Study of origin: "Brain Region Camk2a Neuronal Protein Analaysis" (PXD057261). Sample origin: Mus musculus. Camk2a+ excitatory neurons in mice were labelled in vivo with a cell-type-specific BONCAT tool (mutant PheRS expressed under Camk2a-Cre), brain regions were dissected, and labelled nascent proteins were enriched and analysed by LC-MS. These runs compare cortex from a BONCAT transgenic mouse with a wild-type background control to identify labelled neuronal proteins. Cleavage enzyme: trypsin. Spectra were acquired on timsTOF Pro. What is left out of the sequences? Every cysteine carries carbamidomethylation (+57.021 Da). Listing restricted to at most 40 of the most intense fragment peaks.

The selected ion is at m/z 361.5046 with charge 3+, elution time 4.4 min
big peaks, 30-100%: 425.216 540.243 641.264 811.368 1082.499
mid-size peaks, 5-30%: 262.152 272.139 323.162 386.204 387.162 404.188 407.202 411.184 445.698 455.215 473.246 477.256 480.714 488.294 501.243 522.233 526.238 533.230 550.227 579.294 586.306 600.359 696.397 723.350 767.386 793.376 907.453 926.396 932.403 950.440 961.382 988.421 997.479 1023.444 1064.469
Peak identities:
y2 +SR 262.152
y3 +Y 425.216
y4 +D 540.243
y6 +DR 811.368
y7^3+ +R 323.162
b2 +DR 272.139
b3 +D 387.162
b6^2+ +RDY 411.184
y3-H2O 407.202
y4-H2O 522.233
y7-NH3 950.440
b4-NH3 526.238
b5-NH3 641.264
b7-H2O^2+ 445.698
precursor 1082.499
int(DRDY) 550.227
Best hit: DRDRDYSR (99%)
Elemental formula: C42H67N17O17
Theoretical neutral mass: 1081.4901 Da
Error: +1.7 ppm
Share of listed intensity explained: 56%
Bonds covered: 6 of 7